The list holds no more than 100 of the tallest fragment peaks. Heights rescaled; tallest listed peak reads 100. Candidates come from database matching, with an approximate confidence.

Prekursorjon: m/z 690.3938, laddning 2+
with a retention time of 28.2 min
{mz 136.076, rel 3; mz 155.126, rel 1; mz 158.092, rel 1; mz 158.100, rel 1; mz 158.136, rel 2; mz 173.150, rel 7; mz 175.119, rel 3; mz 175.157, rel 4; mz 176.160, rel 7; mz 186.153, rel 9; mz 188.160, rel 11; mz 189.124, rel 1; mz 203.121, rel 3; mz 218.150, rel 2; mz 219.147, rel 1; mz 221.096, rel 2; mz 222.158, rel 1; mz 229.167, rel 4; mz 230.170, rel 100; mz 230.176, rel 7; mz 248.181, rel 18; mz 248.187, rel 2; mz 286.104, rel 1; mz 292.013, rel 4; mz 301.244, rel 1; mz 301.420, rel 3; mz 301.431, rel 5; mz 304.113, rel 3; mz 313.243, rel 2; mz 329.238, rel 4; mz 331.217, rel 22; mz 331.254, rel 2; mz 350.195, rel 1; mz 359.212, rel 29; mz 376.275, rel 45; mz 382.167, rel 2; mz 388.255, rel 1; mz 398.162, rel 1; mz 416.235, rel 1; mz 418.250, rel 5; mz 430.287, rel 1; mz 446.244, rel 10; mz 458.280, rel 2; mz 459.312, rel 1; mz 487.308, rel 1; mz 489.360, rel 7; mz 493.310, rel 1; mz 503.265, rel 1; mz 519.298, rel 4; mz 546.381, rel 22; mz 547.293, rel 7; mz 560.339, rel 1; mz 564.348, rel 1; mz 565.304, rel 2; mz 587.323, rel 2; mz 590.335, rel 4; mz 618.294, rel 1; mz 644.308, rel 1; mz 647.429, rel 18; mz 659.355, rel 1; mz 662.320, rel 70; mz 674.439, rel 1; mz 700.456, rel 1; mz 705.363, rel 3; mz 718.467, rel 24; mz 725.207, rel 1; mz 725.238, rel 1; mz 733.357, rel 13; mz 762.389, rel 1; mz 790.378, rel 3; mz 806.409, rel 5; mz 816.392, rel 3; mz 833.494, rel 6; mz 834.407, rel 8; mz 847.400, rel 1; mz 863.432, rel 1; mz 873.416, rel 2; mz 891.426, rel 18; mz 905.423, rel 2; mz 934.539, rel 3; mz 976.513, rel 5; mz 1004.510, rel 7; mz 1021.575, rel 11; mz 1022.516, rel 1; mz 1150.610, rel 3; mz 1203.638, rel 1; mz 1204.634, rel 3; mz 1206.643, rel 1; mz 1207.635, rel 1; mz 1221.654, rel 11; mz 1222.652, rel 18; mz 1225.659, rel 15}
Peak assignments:
230.17  whole tag
286.10  int(STD-H2O)
304.11  int(STD)
331.22  a1
359.21  b1
376.28  y1
418.25  a2
446.24  b2
489.36  y2
519.30  a3
546.38  y3
547.29  b3
644.31  b4-H2O
647.43  y4
662.32  b4
700.46  y5-H2O
705.36  a5
718.47  y5
733.36  b5
806.41  a6
816.39  b6-H2O
833.49  y6
834.41  b6
863.43  a7
873.42  b7-H2O
891.43  b7
934.54  y7
976.51  a8
1004.51  b8
1021.58  y8
Candidates, best first:
1) [TMT6plex]-ESTDATGLK[TMT6plex] (0.99)
Modifications: a TMT 6/10/11-plex tag on the N-terminus and a TMT 6/10/11-plex tag on K9; Formula: C53[13C]8H104N12[15N]2O21; Monoisotopic mass: 1378.7710 Da; Precursor error: +1.5 ppm; Share of listed intensity explained: 69%; Backbone bonds with an ion: 8 of 8; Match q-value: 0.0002; Species: Mus musculus; Measured neutral mass: 1378.773 Da; Residues whose order the peaks leave open: none

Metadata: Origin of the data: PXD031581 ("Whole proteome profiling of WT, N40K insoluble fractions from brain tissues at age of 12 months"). Taxonomy: Mus musculus. Recorded for this sample: run type: fraction series; material: hippocampus; time: 12 months of age; extract: RIPA-insoluble fraction (8 M urea, 2% SDS); tmt mix: wild type and N40K transgenic; fraction: 30. The sample was digested using trypsin. The instrument was Q Exactive HF, and the fragmentation method was HCD.